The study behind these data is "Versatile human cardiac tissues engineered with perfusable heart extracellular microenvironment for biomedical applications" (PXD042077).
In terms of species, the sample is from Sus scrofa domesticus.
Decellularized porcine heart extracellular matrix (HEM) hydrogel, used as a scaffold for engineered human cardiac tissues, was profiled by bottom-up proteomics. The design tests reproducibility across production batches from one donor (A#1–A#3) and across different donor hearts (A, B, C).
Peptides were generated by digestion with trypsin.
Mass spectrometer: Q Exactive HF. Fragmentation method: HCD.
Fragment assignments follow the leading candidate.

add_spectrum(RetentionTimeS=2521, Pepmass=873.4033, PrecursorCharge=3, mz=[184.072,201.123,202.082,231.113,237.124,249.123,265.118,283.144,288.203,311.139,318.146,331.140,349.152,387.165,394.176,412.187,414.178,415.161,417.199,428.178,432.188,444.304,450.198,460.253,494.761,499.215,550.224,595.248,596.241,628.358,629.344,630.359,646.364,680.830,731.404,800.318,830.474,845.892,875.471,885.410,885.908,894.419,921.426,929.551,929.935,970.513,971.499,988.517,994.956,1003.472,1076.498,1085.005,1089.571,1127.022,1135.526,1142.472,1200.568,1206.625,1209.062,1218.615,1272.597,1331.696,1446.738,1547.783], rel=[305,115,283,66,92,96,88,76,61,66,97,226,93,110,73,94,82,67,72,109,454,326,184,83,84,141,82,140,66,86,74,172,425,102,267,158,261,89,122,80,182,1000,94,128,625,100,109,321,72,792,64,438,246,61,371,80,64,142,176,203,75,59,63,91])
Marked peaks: y3+ +IRR (444.304); y5+ +SD (646.364); y8+ +NLD (988.517); y8++ (494.761); y11++ +AWD (680.830); y14++ +SNE (845.892); y15++ +P (894.419); y16++ +A (929.935); y17++ +F (1003.472); y18++ +Y (1085.005); y19++ +T (1135.526); y20++ +F (1209.062); b2+ +(cam)-GS (202.082); b3+ +F (349.152); b4+ +T (450.198); y5-H2O+ (628.358); y8-H2O+ (970.513); y8-NH3+ (971.499); y10-NH3+ (1272.597); y15-H2O++ (885.410); y15-NH3++ (885.908); y16-NH3++ (921.426); y17-NH3++ (994.956); y18-NH3++ (1076.498); y19-NH3++ (1127.022); b2-H2O+ (184.072); b3-H2O+ (331.140); b4-H2O+ (432.188); b5-H2O+ (595.248); int FT-H2O (231.113); int TY-CO (237.124); int FT (249.123); int TY (265.118); int YF-CO (283.144); int YF (311.139); int EAW (387.165); int FTY-H2O (394.176); int FTY (412.187); int PSNE (428.178); int SFTY (499.215)
Hits:
- (cam)-GSFTYFAPSNEAWDNLDSDIRR - likely, 75%
Observed mass: 2617.188 Da